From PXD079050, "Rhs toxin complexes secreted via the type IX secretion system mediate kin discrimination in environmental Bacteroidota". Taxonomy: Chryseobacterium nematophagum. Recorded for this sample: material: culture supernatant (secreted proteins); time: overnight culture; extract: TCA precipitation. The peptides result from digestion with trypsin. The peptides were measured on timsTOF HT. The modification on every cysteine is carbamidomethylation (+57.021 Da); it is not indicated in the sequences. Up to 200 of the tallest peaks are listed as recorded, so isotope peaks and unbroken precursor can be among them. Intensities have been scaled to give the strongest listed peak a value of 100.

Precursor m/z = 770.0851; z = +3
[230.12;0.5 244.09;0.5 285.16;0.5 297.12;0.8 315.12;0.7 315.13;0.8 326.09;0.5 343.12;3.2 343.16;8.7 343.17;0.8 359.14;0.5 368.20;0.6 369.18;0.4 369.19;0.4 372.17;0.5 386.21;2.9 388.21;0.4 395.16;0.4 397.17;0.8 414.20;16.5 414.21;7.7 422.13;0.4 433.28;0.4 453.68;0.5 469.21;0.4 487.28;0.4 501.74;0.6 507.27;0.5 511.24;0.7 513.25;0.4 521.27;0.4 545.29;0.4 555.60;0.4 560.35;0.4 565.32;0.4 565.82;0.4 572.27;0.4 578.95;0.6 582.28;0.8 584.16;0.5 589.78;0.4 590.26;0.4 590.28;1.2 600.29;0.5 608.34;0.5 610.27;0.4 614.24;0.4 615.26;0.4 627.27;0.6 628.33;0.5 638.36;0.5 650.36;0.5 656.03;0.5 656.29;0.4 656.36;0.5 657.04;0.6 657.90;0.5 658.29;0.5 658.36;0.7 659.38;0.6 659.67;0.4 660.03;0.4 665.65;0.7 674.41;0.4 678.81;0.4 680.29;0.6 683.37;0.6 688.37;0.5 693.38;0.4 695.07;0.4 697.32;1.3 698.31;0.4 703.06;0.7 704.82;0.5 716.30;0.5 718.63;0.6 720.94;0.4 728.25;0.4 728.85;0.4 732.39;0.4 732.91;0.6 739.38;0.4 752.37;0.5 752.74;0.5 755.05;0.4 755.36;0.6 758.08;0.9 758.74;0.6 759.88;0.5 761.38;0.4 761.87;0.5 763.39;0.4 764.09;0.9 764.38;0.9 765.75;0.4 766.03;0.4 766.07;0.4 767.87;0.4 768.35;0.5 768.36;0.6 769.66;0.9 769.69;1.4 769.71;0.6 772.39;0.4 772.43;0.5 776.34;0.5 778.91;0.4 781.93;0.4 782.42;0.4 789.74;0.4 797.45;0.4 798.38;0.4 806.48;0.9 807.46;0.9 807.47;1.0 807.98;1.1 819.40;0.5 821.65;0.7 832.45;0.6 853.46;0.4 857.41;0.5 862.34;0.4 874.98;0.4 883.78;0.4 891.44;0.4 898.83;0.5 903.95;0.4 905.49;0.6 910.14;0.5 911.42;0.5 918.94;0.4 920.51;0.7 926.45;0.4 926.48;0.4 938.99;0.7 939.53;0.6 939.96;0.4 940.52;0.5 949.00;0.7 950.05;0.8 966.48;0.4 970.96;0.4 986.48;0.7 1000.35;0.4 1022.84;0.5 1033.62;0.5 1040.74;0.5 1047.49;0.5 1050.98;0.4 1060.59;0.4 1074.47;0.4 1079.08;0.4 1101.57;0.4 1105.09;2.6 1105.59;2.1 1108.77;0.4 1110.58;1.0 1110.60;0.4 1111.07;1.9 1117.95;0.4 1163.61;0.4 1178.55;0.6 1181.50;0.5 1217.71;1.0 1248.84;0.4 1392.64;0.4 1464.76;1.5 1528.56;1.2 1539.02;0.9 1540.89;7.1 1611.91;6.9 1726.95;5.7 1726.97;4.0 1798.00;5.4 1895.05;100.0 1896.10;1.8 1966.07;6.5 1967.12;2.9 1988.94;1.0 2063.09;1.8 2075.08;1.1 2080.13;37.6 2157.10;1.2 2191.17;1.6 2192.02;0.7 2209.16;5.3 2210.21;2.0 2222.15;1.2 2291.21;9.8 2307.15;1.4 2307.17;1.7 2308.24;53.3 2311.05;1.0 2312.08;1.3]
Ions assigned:
m/z 244.09: internal EN
m/z 315.13: internal ENA
m/z 343.16: b3
m/z 386.21: a4
m/z 397.17: b4-NH3
m/z 414.20: b4
m/z 656.03: y18^3+
m/z 674.41: y6
m/z 680.29: b7-NH3
m/z 697.32: b7
m/z 752.37: b14-H2O^2+
m/z 761.38: b14^2+
m/z 764.09: parent-H2O^3+
m/z 768.35: b8
m/z 797.45: y14-H2O^2+
m/z 938.99: b17^2+
m/z 1060.59: y9
m/z 1105.09: y20^2+
m/z 1105.59: y20^2+ isotope
m/z 1540.89: y13
m/z 1611.91: y14
m/z 1726.95: y15
m/z 1798.00: y16
m/z 1895.05: y17
m/z 1966.07: y18
m/z 2063.09: y19-NH3
m/z 2075.08: b19
m/z 2080.13: y19
m/z 2191.17: y20-H2O
m/z 2209.16: y20
m/z 2308.24: parent
First choice: VENAPADAPNIRCILLEVVSK, 0.90
Formula: C100H170N28O32S | Explained intensity: 69% | From protein: DUF4377 domain-containing protein (D1632_13640, A0A3M7LC77) | Residues: 48-68 | Taxon: Chryseobacterium nematophagum | Precursor neutral mass: 2307.233 Da